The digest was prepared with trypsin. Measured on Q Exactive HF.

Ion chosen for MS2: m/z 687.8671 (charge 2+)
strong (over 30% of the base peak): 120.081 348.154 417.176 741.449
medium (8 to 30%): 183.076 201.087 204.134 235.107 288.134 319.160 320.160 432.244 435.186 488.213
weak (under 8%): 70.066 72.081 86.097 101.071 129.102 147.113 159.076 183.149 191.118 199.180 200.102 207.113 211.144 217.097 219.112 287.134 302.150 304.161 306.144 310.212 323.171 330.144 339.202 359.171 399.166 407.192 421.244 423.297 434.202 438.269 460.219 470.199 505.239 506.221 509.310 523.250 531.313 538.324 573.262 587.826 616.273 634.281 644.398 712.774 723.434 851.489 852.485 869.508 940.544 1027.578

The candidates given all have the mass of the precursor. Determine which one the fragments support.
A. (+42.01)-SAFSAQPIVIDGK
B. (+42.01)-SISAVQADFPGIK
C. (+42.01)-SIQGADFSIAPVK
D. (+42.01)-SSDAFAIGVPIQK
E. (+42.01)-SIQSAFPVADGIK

Choice A, (+42.01)-SAFSAQPIVIDGK. How many b and y ions match? 16 for A, 1 for B, 1 for C, 1 for D and 2 for E.

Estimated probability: 99%
What each peak is: 120.08: immonium F, 741.45: y7, 348.15: b3, 417.18: b4-H2O, 488.21: b5-H2O, 432.24: y4, 320.16: a3, 183.08: b2-H2O, 435.19: b4, 319.16: y3, 204.13: y2, 201.09: b2, 288.13: internal AFS-H2O, 235.11: internal FS, 86.10: immonium L/I, 306.14: internal AFS, 531.31: y5, 434.20: internal FSAQ, 287.13: internal SAQ, 191.12: internal AF-CO, 310.21: internal PIV, 538.32: internal PIVID, 72.08: immonium V, 159.08: internal SA, 506.22: b5, 101.07: immonium Q, 219.11: internal AF, 869.51: y8, 407.19: a4, 940.54: y9, 852.49: y8-NH3, 200.10: internal AQ, 616.27: b6-H2O, 207.11: internal FS-CO, 70.07: immonium P, 423.30: internal PIVI, 217.10: internal FS-H2O, 211.14: internal PI, 587.83: y11^2+, 339.20: internal QPI, 1027.58: y10, 438.27: internal QPIV, 129.10: y1-H2O, 330.14: b3-H2O, 183.15: internal PI-CO, 644.40: y6, 851.49: y8-H2O, 634.28: b6, 147.11: y1, 723.43: y7-H2O